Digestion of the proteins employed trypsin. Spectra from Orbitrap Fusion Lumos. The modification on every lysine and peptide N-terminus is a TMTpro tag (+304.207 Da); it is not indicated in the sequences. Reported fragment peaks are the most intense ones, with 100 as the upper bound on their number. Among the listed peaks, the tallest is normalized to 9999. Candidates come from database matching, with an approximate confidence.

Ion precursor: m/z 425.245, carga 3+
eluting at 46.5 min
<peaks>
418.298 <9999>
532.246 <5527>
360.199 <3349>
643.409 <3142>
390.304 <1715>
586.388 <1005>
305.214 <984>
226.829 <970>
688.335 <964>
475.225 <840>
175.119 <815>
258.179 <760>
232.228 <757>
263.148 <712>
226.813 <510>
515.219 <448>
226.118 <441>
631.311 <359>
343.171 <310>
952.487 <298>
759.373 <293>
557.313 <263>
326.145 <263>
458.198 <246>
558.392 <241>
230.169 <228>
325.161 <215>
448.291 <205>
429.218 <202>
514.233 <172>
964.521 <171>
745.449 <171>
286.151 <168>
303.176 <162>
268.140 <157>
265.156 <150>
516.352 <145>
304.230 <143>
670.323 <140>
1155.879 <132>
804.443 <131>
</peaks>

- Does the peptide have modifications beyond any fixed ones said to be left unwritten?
  Yes. Modification list: deamidation on N7.

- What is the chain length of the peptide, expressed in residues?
  Its length is 10 residues.

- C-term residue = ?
  Arginine (R).

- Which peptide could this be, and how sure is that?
  IPAGVGN[Deamidated]GQR 99%

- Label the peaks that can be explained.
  {"b1": 418.30, "y5": 532.25, "y3": 360.20, "b4": 643.41, "a1": 390.30, "b3": 586.39, "whole tag": 305.21, "y7": 688.34, "y4": 475.23, "y1": 175.12, "y5-NH3": 515.22, "internal PAG": 226.12, "y6": 631.31, "y3-NH3": 343.17, "y8": 759.37, "y4-NH3": 458.20, "a3": 558.39, "y2-NH3": 286.15, "y2": 303.18}

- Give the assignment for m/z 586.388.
  m/z 586.388 represents b3, namely the first 3 residues (IPA), charge 1+.

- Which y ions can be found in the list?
  y1, y2, y3, y4, y5, y6, y7 and y8.

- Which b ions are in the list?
  b1, b3 and b4.